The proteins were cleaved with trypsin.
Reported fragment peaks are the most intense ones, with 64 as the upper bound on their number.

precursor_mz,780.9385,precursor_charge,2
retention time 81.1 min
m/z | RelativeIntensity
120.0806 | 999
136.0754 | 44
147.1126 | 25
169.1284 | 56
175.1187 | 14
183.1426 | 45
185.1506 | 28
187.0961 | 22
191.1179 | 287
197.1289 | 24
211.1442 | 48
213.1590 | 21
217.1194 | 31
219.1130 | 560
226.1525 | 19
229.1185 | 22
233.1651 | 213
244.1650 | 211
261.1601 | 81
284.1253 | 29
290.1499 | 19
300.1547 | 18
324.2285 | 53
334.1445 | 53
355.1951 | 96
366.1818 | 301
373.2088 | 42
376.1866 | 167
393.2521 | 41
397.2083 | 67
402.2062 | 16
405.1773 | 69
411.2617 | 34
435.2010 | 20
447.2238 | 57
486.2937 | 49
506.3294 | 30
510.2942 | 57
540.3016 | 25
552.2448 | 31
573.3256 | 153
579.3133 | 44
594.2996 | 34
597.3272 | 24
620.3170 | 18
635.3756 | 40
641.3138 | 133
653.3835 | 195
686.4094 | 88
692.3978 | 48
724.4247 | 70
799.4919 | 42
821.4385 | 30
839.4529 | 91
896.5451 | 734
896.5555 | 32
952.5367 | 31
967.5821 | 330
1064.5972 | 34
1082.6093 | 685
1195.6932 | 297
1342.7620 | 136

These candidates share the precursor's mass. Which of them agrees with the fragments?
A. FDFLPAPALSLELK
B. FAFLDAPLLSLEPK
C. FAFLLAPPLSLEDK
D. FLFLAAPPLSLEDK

(B)
b and y ions matched: 2 for A, 14 for B, 6 for C and 2 for D.

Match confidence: 99%
Annotation: 147.1126 [y1+], 244.1650 [y2+], 373.2088 [y3+], 486.2937 [y4+], 573.3256 [y5+], 686.4094 [y6+], 799.4919 [y7+], 896.5451 [y8+], 967.5821 [y9+], 1082.6093 [y10+], 1195.6932 [y11+], 1342.7620 [y12+], 219.1130 [b2+], 366.1818 [b3+], 355.1951 [y3-H2O+], 1064.5972 [y10-H2O+], 191.1179 [a2+], 211.1442 [int PL], 229.1185 [int LD], 233.1651 [int FL-CO], 261.1601 [int FL], 284.1253 [int DAP], 300.1547 [int LDA], 324.2285 [int PLL], 376.1866 [int FLD], 397.2083 [int LDAP], 411.2617 [int PLLS], 447.2238 [int AFLD], 653.3835 [int PLLSLE], 120.0806 [F immonium]